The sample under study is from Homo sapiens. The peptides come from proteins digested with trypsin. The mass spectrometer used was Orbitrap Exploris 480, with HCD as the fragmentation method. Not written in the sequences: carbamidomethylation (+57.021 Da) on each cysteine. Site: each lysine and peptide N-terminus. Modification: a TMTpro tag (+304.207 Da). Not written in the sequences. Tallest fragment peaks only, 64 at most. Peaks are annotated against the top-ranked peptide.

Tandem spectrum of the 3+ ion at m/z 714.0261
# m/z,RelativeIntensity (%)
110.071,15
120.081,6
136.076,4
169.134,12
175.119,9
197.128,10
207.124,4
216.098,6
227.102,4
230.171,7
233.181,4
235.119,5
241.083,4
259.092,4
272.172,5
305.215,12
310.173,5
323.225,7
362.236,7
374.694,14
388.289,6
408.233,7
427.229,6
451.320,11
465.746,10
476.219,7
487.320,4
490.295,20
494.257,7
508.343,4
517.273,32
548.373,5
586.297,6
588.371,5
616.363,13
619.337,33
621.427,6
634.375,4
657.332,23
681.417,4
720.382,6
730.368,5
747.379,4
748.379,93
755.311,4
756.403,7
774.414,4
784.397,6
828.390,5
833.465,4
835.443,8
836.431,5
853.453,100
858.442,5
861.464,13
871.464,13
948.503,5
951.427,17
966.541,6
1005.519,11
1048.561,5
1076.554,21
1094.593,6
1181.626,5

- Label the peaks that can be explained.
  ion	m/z
y1	175.119
y5	517.273
y7	755.311
y9	951.427
y9 2+	476.219
b1	362.236
b2	490.295
b3	619.337
b4	748.379
b5	861.464
b6	948.503
b7	1005.519
b8	1076.554
y6-H3PO4	586.297
y7-H3PO4	657.332
y8-H3PO4	756.403
y9-H3PO4	853.453
y9-H3PO4 2+	427.229
y10-H3PO4	966.541
y12-H3PO4	1094.593
y13-H3PO4	1181.626
b4-H2O	730.368
a4	720.382
a5	833.465
a8	1048.561
internal-PV-CO	169.134
internal-PV	197.128
internal-SGA	216.098
internal-EE-H2O	241.083
internal-EE	259.092
cleaved tag	305.215

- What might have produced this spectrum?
  GQEEISGALPVAS(ph)PASSR, probability 98%

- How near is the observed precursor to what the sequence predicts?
  Theoretical m/z = 714.0251, thus error = +1.4 ppm.